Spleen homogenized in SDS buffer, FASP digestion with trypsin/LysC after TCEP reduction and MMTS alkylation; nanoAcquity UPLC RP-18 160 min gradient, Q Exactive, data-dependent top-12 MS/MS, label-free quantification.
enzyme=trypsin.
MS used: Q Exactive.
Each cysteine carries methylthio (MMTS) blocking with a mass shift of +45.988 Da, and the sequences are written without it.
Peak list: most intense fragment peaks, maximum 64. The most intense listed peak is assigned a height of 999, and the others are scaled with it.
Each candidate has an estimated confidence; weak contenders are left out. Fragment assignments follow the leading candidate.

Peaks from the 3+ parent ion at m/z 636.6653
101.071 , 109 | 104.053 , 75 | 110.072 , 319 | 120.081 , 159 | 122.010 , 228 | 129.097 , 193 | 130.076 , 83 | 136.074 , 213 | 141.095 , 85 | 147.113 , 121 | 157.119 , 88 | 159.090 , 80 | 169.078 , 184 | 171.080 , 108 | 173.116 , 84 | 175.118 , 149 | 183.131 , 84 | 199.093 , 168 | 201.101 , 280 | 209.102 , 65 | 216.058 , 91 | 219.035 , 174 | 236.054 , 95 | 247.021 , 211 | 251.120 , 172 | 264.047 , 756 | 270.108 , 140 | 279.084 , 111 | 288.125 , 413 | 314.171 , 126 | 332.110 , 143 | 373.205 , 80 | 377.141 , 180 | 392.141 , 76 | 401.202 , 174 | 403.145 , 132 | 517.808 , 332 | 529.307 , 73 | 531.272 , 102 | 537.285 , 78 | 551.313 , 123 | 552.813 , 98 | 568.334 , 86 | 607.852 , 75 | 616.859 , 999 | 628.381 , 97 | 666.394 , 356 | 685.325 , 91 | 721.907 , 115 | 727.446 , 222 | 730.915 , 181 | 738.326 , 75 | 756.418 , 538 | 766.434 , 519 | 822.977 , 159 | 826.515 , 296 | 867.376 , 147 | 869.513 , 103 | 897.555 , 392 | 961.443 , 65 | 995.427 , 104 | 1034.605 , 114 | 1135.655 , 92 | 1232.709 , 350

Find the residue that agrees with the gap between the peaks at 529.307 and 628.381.
Gap of 99.074 observed, consistent with residue mass 99.068 for valine (V).

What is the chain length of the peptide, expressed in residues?
17 amino acid residues.

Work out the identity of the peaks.
immonium H	110.072
a(1)	122.010
y(1)	147.113
int HA	209.102
a(2)	236.054
b(2)-NH3	247.021
b(2)	264.047
int LAE	314.171
y(3)	373.205
y(9)^2	517.808
y(4)	529.307
y(10)^2	568.334
y(11)-H2O^2	607.852
y(11)^2	616.859
y(5)	628.381
y(12)^2	666.394
y(13)-H2O^2	721.907
y(6)	727.446
y(13)^2	730.915
y(14)^2	766.434
y(15)^2	822.977
y(7)	826.515
y(8)	897.555
y(9)	1034.605
y(10)	1135.655
y(11)	1232.709

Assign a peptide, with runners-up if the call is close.
CNLAEVPTHAVVVRPEK 0.99

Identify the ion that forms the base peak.
Ion: y(11)^2. m/z: 616.859. Corresponds to the last 11 residues (PTHAVVVRPEK), charge 2+.

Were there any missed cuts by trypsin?
There are none.

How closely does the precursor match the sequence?
-0.9 ppm, based on a calculated m/z of 636.6659.